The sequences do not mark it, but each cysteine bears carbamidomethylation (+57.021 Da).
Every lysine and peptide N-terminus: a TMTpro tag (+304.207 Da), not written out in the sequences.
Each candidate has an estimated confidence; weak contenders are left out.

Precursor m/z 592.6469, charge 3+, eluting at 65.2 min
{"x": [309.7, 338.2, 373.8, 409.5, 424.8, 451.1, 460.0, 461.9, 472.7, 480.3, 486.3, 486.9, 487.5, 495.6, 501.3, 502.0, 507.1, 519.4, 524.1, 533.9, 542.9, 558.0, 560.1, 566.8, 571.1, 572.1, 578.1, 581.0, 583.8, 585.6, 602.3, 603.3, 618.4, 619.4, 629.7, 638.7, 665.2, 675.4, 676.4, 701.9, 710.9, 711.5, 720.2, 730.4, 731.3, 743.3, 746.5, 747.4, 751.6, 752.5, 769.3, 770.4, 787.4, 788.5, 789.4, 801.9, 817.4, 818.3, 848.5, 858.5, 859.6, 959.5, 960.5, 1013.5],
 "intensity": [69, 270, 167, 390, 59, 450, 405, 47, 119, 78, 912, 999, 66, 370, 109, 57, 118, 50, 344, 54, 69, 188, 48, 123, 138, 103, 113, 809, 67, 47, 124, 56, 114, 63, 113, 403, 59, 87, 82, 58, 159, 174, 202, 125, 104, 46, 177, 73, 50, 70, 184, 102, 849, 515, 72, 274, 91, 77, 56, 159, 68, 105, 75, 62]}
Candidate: DVVGAATAGQTYYR [firm, 99%]
Molecular formula: C72[13C]7H123N19[15N]2O25
Precursor error: +0.8 ppm
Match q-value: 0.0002
Precursor neutral mass: 1774.919 Da
Order taken from the database: D1-V2, Y13-R14
Assignments: 338.2 [y2], 409.5 [b6^2], 460.0 [b7^2], 480.3 [y8^2], 486.3 [b8-H2O^2], 495.6 [b8^2], 501.3 [y3], 519.4 [b2], 524.1 [b9^2], 602.3 [y4], 603.3 [y4 M+1], 618.4 [b3], 638.7 [b11^2], 675.4 [b4], 710.9 [b12-H2O^2], 720.2 [b12^2], 730.4 [y5], 746.5 [b5], 747.4 [b5 M+1], 769.3 [y6-H2O], 787.4 [y6], 788.5 [y6 M+1], 817.4 [b6], 858.5 [y7], 859.6 [y7 M+1], 959.5 [y8], 960.5 [y8 M+1], 1013.5 [y9-NH3]

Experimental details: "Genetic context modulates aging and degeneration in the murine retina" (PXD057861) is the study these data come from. The sample was prepared from Mus musculus. Recorded for this sample: material: retina; mixed conditions: nine mouse strains at 4, 12 and 18 months, both sexes, plus pooled carrier channel. Enzymatic digestion was performed using trypsin. These are CID spectra acquired on Orbitrap Eclipse. Expect fragment mass errors of up to 0.5 m/z.